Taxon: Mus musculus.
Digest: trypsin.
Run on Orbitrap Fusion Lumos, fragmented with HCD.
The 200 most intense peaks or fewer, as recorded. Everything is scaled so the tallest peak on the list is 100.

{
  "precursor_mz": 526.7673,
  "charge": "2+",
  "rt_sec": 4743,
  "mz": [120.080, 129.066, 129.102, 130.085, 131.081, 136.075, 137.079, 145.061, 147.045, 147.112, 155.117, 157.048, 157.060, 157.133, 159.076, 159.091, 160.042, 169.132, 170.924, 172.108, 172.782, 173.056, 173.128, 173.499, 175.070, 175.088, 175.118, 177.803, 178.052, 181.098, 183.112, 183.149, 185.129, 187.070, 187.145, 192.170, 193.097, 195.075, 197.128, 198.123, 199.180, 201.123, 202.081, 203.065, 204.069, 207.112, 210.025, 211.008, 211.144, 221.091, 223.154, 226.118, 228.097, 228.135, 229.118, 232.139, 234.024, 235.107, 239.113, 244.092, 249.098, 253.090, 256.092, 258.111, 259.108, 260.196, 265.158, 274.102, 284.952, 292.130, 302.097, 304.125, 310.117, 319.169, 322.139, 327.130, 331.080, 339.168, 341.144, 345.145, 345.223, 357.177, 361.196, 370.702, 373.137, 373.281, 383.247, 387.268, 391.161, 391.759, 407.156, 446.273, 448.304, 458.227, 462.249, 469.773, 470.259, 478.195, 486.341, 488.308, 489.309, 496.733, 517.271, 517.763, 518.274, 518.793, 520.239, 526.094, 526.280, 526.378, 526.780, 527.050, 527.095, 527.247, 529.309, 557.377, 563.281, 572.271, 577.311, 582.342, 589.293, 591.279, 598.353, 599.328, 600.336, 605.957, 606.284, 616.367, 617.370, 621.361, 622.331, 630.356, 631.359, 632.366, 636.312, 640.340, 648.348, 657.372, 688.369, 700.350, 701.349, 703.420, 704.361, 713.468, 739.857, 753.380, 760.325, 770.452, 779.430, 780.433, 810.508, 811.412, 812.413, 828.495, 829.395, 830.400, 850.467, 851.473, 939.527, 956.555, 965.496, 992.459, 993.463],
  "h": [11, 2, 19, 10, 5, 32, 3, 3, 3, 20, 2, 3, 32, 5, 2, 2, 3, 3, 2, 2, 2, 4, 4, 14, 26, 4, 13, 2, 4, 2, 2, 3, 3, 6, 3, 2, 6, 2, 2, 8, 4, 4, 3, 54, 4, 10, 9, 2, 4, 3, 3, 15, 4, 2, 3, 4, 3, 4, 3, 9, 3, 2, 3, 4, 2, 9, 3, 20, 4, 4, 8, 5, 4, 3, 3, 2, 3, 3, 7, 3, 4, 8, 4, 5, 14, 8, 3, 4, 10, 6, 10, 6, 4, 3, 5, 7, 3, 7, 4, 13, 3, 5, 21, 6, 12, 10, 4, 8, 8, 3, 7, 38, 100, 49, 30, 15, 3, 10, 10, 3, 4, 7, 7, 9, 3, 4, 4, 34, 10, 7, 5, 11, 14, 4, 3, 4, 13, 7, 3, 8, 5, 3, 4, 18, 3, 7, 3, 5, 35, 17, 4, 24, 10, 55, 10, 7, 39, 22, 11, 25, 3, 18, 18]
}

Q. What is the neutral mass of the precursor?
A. With 1.00728 as the proton mass, (m/z − 1.00728) × 2 = 1051.520 Da.

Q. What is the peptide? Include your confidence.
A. SDAYQDLIK
Conf.: confident

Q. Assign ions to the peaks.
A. y1 (147.112); y2 (260.196); y3 (373.281); y4 (488.308); y5 (616.367); y6 (779.430); y7 (850.467); y8 (965.496); b2 (203.065); b3 (274.102); y1-H2O (129.102); y1-NH3 (130.085); y5-H2O (598.353); b3-H2O (256.092); a2 (175.070); prec-H2O++ (517.763); internal QDL (357.177); internal YQD (407.156); internal QDLI (470.259); internal DAYQ (478.195); internal YQDL (520.239); imm(Y) (136.075); imm(Y) M+1 (137.079); b2 M+1 (204.069); y4 M+1 (489.309); y5 M+1 (617.370); y6 M+1 (780.433); y7 M+1 (851.473)
Likely also present: KTEKPLILQPLGSR, charge 3, m/z 527.32; its peaks: y1 (175.118); y5 (529.309); y6 (657.372); y7 (770.452); b7 (810.508)